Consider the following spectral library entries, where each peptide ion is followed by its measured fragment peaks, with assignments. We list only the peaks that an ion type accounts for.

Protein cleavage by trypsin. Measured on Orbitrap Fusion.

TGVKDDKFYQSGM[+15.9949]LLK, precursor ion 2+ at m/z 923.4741
501.267 8 b5
577.344 3 y5
616.292 13 b6
744.388 9 b7
762.908 4 y13-CH4SO 2+
793.880 5 b14 2+
794.386 7 b14 2+ iso1
794.907 12 y13 2+
891.473 100 b8
914.473 6 precursor-H2O 2+
914.963 16 precursor-NH3 2+
955.482 5 y8
1054.518 4 b9
1182.573 5 b10
1230.652 8 y10
1345.686 5 y11
1396.705 5 y12-CH4SO
1460.693 8 y12
Reliability: high

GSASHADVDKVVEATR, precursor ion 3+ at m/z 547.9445
145.060 3 b2
171.149 4 VV-CO internal
175.119 5 y1
198.087 7 b3-H2O
199.144 3 VV internal
225.098 3 SH internal
244.129 6 DK internal
276.167 3 y2
337.696 2 y6 2+
343.198 2 VDK internal
347.204 16 y3
401.743 11 y7 2+
412.193 4 a5
422.178 3 b5-H2O
440.189 6 b5
458.236 3 y4-H2O
459.252 4 y8 2+
475.720 6 b10-H2O 2+
476.246 55 y4
484.725 6 b10 2+
499.926 10 y14 3+
508.790 9 y9 2+
525.254 17 b11-H2O 2+
528.936 6 y15 3+
534.259 24 b11 2+
541.941 26 precursor-H2O 3+
566.304 6 y10 2+
575.314 100 y5
583.792 5 b12 2+
601.821 18 y11 2+
608.243 3 b7-H2O
626.253 17 b7
648.315 3 b13 2+
670.351 21 y12 2+
674.381 44 y6
707.308 4 b8-H2O
713.867 18 y13 2+
725.321 16 b8
749.384 12 y14 2+
802.475 4 y7
822.334 5 b9-H2O
840.346 39 b9
917.499 4 y8
950.429 2 b10-H2O
968.439 12 b10
1202.631 3 y11
Reliability: high

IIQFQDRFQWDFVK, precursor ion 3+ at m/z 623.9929
159.091 19 Imm-W
199.180 100 a2
227.174 26 b2
242.149 11 IQ internal
246.180 16 y2
355.233 12 b3
393.249 19 y3
508.274 12 y4
620.806 20 y9 2+
684.837 20 y10 2+
694.360 12 y5
758.372 83 y11 2+
804.383 10 b12-NH3 2+
813.398 38 y12-H2O 2+
813.890 93 y12-NH3 2+
878.942 52 y13 2+
Reliability: high